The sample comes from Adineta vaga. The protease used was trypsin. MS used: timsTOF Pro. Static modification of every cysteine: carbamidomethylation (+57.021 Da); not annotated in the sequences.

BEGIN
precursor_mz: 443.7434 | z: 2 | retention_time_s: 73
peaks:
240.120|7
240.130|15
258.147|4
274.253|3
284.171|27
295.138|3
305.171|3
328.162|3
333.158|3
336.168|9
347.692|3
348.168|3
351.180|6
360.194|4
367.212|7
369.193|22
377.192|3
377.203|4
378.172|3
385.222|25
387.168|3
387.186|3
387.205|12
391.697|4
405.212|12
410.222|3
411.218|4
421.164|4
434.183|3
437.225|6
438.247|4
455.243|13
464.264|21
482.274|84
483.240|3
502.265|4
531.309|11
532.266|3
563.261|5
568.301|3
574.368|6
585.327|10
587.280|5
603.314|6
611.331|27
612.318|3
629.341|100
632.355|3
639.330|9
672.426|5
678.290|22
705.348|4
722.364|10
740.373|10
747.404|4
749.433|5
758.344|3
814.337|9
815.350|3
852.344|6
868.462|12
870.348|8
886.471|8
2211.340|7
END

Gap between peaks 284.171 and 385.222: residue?
The gap amounts to 101.051; the matching residue is threonine (T) at residue mass 101.048.

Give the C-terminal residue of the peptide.
K (lysine).

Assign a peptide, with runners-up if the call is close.
EKFPTHK
Match probability: 0.99
Other contenders: none close

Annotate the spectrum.
629.341 is y5, 482.274 is y4, 284.171 is y2, 611.331 is y5-H2O, 385.222 is y3, 464.264 is y4-H2O, 387.205 is b3-H2O, 405.212 is b3, 740.373 is b6, 722.364 is b6-H2O, 336.168 is int. PTH, 367.212 is y3-H2O, 603.314 is b5, 258.147 is b2, 502.265 is b4, 612.318 is y5-NH3

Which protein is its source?
inositol-phosphate phosphatase (XAT740_LOCUS22263, A0A814UQC3, Adineta ricciae), residues 287 to 293 (shared; other genes: 12).

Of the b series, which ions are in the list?
b2, b3, b4, b5 and b6.

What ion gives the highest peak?
What appears at m/z 629.341 is y5, namely the last 5 residues (FPTHK), charge 1+.

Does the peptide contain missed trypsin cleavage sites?
It contains 1, located after K2.